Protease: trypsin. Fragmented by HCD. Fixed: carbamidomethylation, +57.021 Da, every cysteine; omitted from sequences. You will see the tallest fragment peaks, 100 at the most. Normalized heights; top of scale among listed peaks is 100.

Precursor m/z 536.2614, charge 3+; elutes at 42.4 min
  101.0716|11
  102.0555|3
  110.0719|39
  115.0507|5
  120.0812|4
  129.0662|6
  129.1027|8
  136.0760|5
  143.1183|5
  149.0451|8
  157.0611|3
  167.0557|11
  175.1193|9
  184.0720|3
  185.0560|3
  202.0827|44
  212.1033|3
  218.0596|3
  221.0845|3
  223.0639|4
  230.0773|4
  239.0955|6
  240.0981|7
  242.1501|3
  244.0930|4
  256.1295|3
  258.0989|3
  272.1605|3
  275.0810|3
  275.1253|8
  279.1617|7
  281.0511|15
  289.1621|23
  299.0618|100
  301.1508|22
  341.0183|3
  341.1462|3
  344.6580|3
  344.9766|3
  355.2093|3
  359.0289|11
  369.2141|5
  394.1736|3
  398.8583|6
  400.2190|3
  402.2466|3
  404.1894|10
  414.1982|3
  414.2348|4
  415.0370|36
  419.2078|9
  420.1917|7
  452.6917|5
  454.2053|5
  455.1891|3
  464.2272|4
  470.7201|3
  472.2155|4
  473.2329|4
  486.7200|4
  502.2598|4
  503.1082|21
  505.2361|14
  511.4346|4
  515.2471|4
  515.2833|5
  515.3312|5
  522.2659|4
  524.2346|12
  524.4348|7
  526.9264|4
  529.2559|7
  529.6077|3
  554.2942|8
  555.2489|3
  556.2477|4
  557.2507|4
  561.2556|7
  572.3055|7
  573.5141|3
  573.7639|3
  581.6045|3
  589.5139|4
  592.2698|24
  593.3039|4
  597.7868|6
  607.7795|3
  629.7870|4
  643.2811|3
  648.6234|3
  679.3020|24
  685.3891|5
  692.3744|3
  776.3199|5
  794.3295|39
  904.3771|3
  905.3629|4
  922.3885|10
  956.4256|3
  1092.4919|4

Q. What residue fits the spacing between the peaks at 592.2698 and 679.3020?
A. The gap comes to 87.0322. The residue that fits is serine (S), residue mass 87.0320.

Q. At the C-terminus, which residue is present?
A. R, that is, arginine.

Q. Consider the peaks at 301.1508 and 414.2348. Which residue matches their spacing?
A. For a gap of 113.0840, the match is leucine or isoleucine (L/I), with residue mass 113.0841.

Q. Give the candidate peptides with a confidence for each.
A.
  SNVLTGLQDSSTDNR: 0.99

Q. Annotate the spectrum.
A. y1 (175.1193), y2 (289.1621), y3 (404.1894), y4 (505.2361), y5 (592.2698), y6 (679.3020), y7 (794.3295), y8 (922.3885), y10 (1092.4919), b2 (202.0827), b3 (301.1508), b4 (414.2348), b5 (515.2833), b6 (572.3055), b7 (685.3891), y7-H2O (776.3199), y8-H2O (904.3771), y8-NH3 (905.3629), y8-H2O(2+) (452.6917), b2-H2O (184.0720), b2-NH3 (185.0560), b6-H2O (554.2942), internal LTG (272.1605), internal TGLQ (400.2190), internal GLQD (414.1982), Imm-Q (101.0716)

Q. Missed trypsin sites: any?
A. No missed cleavages.

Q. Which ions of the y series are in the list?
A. y1, y2, y3, y4, y5, y6, y7, y8 and y10.

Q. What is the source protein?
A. E3 SUMO-protein ligase CBX4 (CBX4, O00257), residues 90 to 104.